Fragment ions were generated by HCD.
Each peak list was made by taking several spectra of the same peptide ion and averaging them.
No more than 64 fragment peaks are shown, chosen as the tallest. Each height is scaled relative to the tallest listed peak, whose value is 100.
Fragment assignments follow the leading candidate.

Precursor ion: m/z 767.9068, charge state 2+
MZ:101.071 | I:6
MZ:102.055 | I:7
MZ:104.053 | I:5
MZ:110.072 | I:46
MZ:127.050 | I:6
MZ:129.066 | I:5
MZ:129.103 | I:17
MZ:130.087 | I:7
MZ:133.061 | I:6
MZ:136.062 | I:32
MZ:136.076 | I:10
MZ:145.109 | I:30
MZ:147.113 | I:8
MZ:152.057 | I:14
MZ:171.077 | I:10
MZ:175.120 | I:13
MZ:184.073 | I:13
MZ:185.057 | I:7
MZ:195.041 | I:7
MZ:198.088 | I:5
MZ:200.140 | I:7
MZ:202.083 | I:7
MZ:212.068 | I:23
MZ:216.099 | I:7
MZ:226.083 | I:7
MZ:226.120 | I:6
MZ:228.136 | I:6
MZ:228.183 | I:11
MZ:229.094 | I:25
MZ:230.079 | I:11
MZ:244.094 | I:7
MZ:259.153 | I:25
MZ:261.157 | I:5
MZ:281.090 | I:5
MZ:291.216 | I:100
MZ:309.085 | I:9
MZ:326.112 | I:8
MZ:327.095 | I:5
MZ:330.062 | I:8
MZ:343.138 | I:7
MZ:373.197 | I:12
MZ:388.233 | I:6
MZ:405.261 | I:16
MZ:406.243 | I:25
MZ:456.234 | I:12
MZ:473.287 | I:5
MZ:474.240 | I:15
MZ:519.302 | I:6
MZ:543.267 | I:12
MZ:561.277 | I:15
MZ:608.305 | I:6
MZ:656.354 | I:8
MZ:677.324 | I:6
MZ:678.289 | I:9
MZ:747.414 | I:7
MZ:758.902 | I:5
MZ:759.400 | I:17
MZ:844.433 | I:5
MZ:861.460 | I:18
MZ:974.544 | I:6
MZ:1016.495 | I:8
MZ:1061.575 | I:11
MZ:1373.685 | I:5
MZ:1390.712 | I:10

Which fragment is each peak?
291.216 = y1 | 406.243 = y2 | 747.414 = y5 | 861.460 = y6 | 974.544 = y7 | 1061.575 = y8 | 259.153 = b1 | 373.197 = b2 | 474.240 = b3 | 561.277 = b4 | 1016.495 = b8 | 388.233 = y2-18 | 844.433 = y6-17 | 456.234 = b3-18 | 543.267 = b4-18 | 656.354 = b5-18 | 758.902 = precursor-18^2+ | 759.400 = precursor-17^2+ | 343.138 = internal NNN | 145.109 = whole tag

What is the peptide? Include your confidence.
#1 [+144.1021]-NNTSINNNIDK[+144.1021] (99%)

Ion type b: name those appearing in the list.
b1, b2, b3, b4 and b8.